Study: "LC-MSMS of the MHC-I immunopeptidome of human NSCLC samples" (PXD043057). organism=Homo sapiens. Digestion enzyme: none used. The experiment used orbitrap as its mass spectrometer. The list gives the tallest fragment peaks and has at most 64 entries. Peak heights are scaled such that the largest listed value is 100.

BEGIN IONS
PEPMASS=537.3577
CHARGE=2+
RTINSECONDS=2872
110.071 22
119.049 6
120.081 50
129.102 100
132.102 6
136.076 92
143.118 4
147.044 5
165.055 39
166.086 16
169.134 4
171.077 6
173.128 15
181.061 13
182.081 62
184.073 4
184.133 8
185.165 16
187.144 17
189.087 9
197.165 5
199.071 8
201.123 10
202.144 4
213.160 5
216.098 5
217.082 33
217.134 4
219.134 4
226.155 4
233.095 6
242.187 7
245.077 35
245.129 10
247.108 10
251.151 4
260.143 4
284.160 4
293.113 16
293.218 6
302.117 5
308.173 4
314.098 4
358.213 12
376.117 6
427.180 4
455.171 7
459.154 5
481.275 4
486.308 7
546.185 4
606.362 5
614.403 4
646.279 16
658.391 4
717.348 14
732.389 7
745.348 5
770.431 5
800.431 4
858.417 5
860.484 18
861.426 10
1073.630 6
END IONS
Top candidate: KLKPFLKSL
Confidence: high, 90%
Could also be: none found
Modified residues: none
Molecular formula: C53H92N12O11
Calculated mass: 1072.7009 Da
Bond coverage: 4 of 8
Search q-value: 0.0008
Protein match: SH2 domain-containing protein 3C (SH2D3C, Q8N5H7)
Taxon: Homo sapiens
Precursor neutral mass: 1072.701 Da
Residues whose order the peaks leave open: K1-L2, K3-F5, L6-K7
Peaks accounted for: 120.081 [F immonium] | 132.102 [y1] | 201.123 [y2-H2O] | 219.134 [y2] | 242.187 [b2] | 614.403 [b5]